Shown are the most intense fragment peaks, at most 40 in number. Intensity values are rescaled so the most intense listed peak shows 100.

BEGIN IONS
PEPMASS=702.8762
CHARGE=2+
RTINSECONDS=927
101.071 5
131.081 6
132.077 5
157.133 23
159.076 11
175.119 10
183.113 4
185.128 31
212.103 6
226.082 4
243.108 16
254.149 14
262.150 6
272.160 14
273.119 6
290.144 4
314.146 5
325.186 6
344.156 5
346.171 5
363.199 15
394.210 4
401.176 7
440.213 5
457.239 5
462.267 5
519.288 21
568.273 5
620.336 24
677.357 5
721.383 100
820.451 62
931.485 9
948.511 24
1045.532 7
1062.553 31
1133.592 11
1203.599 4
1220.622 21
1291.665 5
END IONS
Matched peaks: y1 = 175.119 | y2 = 262.150 | y3 = 363.199 | y4 = 462.267 | y5 = 519.288 | y6 = 620.336 | y7 = 721.383 | y8 = 820.451 | y9 = 948.511 | y10 = 1062.553 | y11 = 1133.592 | y12 = 1220.622 | y13 = 1291.665 | b2 = 185.128 | b3 = 272.160 | b5 = 457.239 | y3-NH3 = 346.171 | y9-NH3 = 931.485 | y10-NH3 = 1045.532 | y12-NH3 = 1203.599 | b3-H2O = 254.149 | b4-H2O = 325.186 | b5-NH3 = 440.213 | b6-NH3 = 568.273 | a2 = 157.133 | int(AS-CO) = 131.081 | int(AS) = 159.076 | int(NQ) = 243.108 | int(SAN) = 273.119 | int(ANQ) = 314.146 | int(ASAN) = 344.156 | int(SANQ) = 401.176 | imm(Q) = 101.071
Assignment: IASANQVTTGVTSR [confident, 99%]
Mods: none; Chemical formula: C57H101N19O22; Monoisotopic mass: 1403.7369 Da; Mass error: +0.7 ppm; Explained intensity: 94%; Cleavages seen: 13 of 13; Observed mass: 1403.738 Da; Residues the ladder does not order: none

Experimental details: The protease here was trypsin. MS2 fragmentation method: HCD.